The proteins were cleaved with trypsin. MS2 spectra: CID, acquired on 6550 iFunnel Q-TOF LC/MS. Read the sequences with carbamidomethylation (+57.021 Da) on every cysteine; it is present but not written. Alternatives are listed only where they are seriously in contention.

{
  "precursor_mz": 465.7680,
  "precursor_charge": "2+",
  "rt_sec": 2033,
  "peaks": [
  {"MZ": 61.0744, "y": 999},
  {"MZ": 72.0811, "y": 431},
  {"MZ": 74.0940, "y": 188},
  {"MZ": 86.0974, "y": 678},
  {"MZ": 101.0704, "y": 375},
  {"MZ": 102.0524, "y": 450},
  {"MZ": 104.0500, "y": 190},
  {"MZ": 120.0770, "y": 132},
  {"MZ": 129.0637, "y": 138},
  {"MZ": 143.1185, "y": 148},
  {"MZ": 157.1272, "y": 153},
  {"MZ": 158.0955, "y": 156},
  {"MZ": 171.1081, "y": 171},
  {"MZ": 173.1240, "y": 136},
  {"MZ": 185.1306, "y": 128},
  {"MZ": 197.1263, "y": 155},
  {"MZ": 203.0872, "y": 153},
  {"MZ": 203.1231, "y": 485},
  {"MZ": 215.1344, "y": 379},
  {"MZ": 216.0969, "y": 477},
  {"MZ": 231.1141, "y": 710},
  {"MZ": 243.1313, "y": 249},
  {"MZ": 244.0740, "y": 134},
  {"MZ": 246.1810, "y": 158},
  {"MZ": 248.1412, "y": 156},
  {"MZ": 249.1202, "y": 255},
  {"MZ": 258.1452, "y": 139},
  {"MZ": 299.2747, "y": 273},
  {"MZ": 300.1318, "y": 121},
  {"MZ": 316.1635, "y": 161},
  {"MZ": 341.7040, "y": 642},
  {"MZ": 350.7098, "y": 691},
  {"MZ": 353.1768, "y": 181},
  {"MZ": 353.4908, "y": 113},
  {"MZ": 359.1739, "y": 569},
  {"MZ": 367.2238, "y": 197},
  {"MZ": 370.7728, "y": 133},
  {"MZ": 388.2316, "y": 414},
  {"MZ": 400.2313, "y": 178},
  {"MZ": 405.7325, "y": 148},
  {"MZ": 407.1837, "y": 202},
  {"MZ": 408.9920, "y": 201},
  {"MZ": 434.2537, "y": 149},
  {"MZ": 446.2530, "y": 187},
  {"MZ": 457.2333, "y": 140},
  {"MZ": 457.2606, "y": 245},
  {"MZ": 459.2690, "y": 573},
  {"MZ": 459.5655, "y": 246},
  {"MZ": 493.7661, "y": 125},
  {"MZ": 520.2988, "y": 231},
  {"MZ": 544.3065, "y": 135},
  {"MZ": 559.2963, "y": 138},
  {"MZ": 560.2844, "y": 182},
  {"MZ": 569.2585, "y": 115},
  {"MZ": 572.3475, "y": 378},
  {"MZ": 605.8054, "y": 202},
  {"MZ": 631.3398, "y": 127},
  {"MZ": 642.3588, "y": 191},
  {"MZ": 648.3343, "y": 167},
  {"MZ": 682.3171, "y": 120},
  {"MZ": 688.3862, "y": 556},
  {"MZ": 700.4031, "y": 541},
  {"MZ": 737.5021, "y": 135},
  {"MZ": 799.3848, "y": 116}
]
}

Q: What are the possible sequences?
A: MVQIAVNR (0.90)

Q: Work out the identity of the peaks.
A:
y3: 388.2316
y4: 459.2690
y5: 572.3475
y6: 700.4031
y6(2+): 350.7098
b2: 231.1141
b3: 359.1739
b6: 642.3588
y1-NH3: 158.0955
a2: 203.1231
imm(V): 72.0811
imm(L/I): 86.0974
imm(Q): 101.0704
imm(M): 104.0500

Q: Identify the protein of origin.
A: Arginine biosynthesis bifunctional protein ArgJ, chloroplastic (L484_014761, W9QLY8, Morus notabilis), residues 182 to 189.

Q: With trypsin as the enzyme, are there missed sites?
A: It has none.

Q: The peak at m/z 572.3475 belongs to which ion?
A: What appears at m/z 572.3475 is y5, namely the last 5 residues (IAVNR), charge 1+.